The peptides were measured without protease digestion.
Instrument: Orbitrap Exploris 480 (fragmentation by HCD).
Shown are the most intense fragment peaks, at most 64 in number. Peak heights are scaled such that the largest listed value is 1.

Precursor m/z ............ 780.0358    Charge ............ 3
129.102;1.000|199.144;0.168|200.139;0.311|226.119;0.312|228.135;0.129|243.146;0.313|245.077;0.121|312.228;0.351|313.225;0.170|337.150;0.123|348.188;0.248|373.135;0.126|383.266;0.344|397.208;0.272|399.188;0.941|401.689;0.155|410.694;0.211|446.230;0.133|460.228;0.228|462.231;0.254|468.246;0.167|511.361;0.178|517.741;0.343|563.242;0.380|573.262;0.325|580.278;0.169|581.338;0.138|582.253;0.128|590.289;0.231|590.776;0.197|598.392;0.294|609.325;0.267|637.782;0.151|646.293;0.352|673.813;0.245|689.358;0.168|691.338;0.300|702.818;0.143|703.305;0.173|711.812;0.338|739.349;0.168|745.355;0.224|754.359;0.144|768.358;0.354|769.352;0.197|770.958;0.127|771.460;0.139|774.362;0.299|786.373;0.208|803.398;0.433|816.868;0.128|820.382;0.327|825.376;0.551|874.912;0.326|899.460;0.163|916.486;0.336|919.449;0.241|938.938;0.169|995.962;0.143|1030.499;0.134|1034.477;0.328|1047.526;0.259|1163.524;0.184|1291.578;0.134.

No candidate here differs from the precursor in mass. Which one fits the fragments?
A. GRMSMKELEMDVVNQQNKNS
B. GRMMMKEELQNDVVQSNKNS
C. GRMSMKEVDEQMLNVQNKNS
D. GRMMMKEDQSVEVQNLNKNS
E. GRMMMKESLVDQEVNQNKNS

Option C.

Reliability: 99%
Peak identities: 200.14 (int. LN-28) | 228.14 (int. LN) | 243.15 (int. NK) | 245.08 (int. DE) | 348.19 (y3) | 373.14 (int. DEQ) | 401.69 (b7-18^2) | 410.69 (b7^2) | 460.23 (b8^2) | 462.23 (y4) | 517.74 (b9^2) | 563.24 (b5) | 573.26 (y5-17) | 590.29 (y5) | 637.78 (b11-17^2) | 646.29 (b11^2) | 689.36 (y6) | 691.34 (b6) | 703.31 (b12-17^2) | 711.81 (b12^2) | 768.36 (b13^2) | 774.36 (precursor-17^3) | 786.37 (y7-17) | 803.40 (y7) | 816.87 (b14-17^2) | 820.38 (b7) | 825.38 (b14^2) | 874.91 (b15^2) | 899.46 (y8-17) | 916.49 (y8) | 919.45 (b8) | 938.94 (b16^2) | 995.96 (b17^2) | 1030.50 (y9-17) | 1034.48 (b9) | 1047.53 (y9) | 1163.52 (b10) | 1291.58 (b11)